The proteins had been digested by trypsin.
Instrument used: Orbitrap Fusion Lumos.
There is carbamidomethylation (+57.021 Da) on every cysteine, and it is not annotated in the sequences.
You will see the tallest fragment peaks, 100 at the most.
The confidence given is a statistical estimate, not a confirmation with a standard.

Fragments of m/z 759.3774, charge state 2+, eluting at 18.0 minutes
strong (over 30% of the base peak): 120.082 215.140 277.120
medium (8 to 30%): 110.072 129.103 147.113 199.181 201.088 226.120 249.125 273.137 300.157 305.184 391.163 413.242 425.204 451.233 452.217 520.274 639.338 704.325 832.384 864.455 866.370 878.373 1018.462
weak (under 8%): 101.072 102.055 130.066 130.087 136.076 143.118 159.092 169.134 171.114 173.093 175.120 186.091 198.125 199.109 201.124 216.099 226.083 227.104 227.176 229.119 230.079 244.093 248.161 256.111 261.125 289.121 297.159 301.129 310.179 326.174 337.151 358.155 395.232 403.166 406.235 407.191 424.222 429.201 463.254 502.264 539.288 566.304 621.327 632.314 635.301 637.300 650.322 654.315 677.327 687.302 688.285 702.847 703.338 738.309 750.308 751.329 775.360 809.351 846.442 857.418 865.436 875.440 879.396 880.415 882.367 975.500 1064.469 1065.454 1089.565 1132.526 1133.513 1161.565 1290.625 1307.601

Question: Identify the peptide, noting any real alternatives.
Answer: AEVEPQPQPEPTPV, near certain

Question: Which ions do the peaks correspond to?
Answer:
215.14	y2
201.09	b2
452.22	EPQP internal
300.16	b3
639.34	y6
451.23	PQPQ internal
864.46	y8
413.24	y4
425.20	PEPT internal
429.20	b4
654.32	b6
677.33	PQPQPE internal
650.32	PQPEPT internal
101.07	imm Q
395.23	y4-H2O
621.33	y6-H2O
102.06	imm E
846.44	y8-H2O
173.09	a2
1089.57	y10
326.17	VEP internal